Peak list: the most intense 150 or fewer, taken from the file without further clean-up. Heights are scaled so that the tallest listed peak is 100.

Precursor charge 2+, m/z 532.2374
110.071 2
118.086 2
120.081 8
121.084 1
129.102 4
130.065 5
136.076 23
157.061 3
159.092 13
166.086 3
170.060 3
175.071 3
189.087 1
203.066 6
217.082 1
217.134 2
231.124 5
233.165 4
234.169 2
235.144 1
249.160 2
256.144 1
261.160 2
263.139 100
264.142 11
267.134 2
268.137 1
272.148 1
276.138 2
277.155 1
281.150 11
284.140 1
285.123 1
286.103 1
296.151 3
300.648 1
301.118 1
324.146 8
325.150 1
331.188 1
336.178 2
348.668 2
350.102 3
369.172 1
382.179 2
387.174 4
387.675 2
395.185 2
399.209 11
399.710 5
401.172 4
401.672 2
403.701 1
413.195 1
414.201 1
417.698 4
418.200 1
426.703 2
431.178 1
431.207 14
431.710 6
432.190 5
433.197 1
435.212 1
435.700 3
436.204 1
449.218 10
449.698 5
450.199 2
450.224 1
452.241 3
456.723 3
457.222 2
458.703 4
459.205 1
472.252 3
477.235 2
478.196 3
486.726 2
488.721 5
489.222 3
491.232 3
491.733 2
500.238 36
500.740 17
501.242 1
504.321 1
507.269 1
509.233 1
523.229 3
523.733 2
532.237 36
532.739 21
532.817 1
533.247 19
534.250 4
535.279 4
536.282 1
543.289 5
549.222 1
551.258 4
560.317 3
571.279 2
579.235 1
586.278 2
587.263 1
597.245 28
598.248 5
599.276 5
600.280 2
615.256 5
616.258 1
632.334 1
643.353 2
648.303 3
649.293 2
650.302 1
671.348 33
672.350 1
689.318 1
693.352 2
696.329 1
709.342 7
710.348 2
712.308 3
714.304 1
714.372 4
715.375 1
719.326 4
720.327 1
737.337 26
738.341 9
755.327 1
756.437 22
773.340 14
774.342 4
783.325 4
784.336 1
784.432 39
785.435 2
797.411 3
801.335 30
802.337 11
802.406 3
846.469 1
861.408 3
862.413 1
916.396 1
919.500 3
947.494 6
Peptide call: SDM[Oxidation]KHWPF - 99%
Molecular formula: C49H66N12O13S; Theoretical neutral mass: 1062.4593 Da; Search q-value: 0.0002; Order not fixed by the main ion series: none
Peak annotations: 110.07 is immonium H, 120.08 is immonium F, 121.08 is immonium F isotope, 159.09 is immonium W, 166.09 is y1, 175.07 is a2, 203.07 is b2, 263.14 is y2, 264.14 is y2 isotope, 286.10 is b3-CH4SO, 350.10 is b3, 399.21 is y6-CH4SO 2+, 399.71 is y6-CH4SO 2+ isotope, 401.17 is b6 2+, 401.67 is b6 2+ isotope, 413.20 is int M[Oxidation]KH, 414.20 is b4-CH4SO, 431.21 is y6 2+, 431.71 is y6 2+ isotope, 449.22 is y3, 449.70 is b7 2+, 450.20 is a4, 450.22 is y3 isotope, 452.24 is int KHW, 456.72 is y7-CH4SO 2+, 457.22 is y7-CH4SO 2+ isotope, 478.20 is b4, 488.72 is y7 2+, 489.22 is y7 2+ isotope, 500.24 is parent-CH4SO 2+, 500.74 is parent-CH4SO 2+ isotope, 501.24 is parent-CH4SO 2+ 2nd isotope, 523.23 is parent-H2O 2+, 523.73 is parent-H2O 2+ isotope, 532.24 is parent 2+, 532.74 is parent 2+ isotope, 551.26 is b5-CH4SO, 586.28 is y4, 587.26 is a5, 597.25 is b5-H2O, 598.25 is b5-H2O isotope, 599.28 is int M[Oxidation]KHW, 600.28 is int M[Oxidation]KHW isotope, 615.26 is b5, 616.26 is b5 isotope, 714.37 is y5, 715.38 is y5 isotope, 737.34 is b6-CH4SO, 738.34 is b6-CH4SO isotope, 773.34 is a6, 774.34 is a6 isotope, 783.33 is b6-H2O, 797.41 is y6-CH4SO, 801.34 is b6, 802.34 is b6 isotope, 861.41 is y6, 862.41 is y6 isotope

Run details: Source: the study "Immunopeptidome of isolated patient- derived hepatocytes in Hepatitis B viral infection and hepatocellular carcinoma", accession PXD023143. Species of origin: Homo sapiens. Experimental condition: extract: HLA-I bound peptides (immunoprecipitation). No protease step here; the peptides were measured undigested. The peptide ions were fragmented by HCD; the mass spectrometer was Orbitrap Fusion Lumos.